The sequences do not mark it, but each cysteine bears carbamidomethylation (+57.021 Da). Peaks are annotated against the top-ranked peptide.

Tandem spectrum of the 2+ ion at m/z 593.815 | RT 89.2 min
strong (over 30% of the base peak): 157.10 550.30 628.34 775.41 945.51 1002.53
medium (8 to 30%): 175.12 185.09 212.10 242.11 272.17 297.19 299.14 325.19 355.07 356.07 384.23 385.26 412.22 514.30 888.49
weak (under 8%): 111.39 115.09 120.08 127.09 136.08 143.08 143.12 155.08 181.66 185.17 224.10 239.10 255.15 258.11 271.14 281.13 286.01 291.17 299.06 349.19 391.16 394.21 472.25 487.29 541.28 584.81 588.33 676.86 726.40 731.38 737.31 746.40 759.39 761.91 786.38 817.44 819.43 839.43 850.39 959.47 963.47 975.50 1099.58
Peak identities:
| m/z | ion |
|---|---|
| 120.08 | Imm-F |
| 127.09 | int. PG-CO |
| 155.08 | int. PG |
| 157.10 | a2 |
| 175.12 | y1 |
| 185.09 | b2 |
| 212.10 | int. PGG |
| 224.10 | b3-H2O |
| 242.11 | b3 |
| 255.15 | y2-NH3 |
| 271.14 | a4 |
| 272.17 | y2 |
| 281.13 | b4-H2O |
| 299.14 | b4 |
| 325.19 | int. PGGI |
| 384.23 | a5 |
| 385.26 | y3 |
| 391.16 | int. FNE |
| 394.21 | b5-H2O |
| 412.22 | b5 |
| 472.25 | int. PGGIF |
| 514.30 | y4 |
| 541.28 | b6-H2O |
| 550.30 | y10^2+ |
| 584.81 | p-H2O^2+ |
| 628.34 | y5 |
| 775.41 | y6 |
| 888.49 | y7 |
| 945.51 | y8 |
| 1002.53 | y9 |
| 1099.58 | y10 |
Assignment: SPGGIFNELPR
Reliability: 99%
Mods: none
Chemical formula: C53H83N15O16
Intensity explained: 80%
Bond coverage: 10 of 10
Taxon: Mycobacterium tuberculosis
Measured neutral mass: 1185.615 Da
Residues whose order the peaks leave open: none

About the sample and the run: organism=Mycobacterium tuberculosis H37Rv. Proteolytic enzyme: trypsin. For these measurements the instrument was Orbitrap Eclipse.